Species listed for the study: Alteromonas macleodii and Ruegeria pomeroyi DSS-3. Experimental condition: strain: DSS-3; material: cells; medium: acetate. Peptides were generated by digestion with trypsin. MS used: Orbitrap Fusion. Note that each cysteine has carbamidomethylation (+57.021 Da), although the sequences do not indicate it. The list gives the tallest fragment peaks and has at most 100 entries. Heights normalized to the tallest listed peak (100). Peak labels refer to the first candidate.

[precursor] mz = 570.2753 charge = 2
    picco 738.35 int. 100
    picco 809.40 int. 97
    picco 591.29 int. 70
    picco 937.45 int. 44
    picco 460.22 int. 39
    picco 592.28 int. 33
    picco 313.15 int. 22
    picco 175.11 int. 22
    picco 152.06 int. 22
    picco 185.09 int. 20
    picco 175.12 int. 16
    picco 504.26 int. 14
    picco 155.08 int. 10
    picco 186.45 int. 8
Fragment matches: 175.12 is y1 +R | 504.26 is y4 +QSN | 591.29 is y5 +S | 738.35 is y6 +F | 809.40 is y7 +A | 937.45 is y8 +Q | 460.22 is y8-H2O++ | 185.09 is b2-H2O | 313.15 is b3-H2O | 175.11 is a2
Best hit: TTQAFSQSNR
Match probability: 0.99
Modifications: none
Chemical formula: C46H74N16O18
Bonds covered: 6 of 9
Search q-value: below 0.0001
From protein: Dihydroxy-acid dehydratase (ilvD, Q5LN98)
Protein positions: 388-397
Taxon: Ruegeria pomeroyi
Observed mass: 1138.536 Da
Order not shown by the fragments: Q7-N9